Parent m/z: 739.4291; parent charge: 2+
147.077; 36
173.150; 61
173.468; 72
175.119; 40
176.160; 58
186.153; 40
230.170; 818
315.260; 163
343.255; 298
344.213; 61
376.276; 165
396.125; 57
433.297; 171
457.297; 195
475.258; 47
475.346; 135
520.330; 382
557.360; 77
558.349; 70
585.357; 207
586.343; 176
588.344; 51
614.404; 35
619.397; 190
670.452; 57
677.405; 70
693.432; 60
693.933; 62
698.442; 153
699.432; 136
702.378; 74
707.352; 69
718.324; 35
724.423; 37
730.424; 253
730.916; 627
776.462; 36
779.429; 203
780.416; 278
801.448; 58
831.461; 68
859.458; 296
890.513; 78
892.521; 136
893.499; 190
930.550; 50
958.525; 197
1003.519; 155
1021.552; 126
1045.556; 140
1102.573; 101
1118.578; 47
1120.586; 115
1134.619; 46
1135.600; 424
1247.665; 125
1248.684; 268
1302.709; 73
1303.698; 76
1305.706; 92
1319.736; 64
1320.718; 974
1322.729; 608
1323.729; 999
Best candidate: [TMT6plex]-NMLNVSDVK[TMT6plex] [almost certain, 99%]
PTMs: a TMT 6/10/11-plex tag on the N-terminus and a TMT 6/10/11-plex tag on K9; Calculated monoisotopic mass: 1476.8376 Da; Error: +4.1 ppm; Share of listed intensity explained: 25%; Source protein: Eukaryotic translation initiation factor 3 subunit B (CHLRE_03g190100v5, A8IRV6); Neutral mass: 1476.844 Da; Order not fixed by the main ion series: S6-D7
Peak labels: 230.170 = whole tag, 344.213 = b_1, 376.276 = y_1, 475.258 = b_2, 475.346 = y_2, 588.344 = b_3, 677.405 = y_4, 702.378 = b_4, 730.424 = prec-18^2, 730.916 = prec-17^2, 776.462 = y_5, 801.448 = b_5, 890.513 = y_6, 1003.519 = b_7, 1102.573 = b_8, 1134.619 = y_8

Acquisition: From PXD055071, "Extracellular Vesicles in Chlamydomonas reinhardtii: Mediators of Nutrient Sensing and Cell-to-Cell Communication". The sample comes from Chlamydomonas reinhardtii. Recorded for this sample: material: extracellular vesicles from culture medium. Protease: trypsin. Tandem mass spectra were obtained on Orbitrap Fusion by means of HCD fragmentation.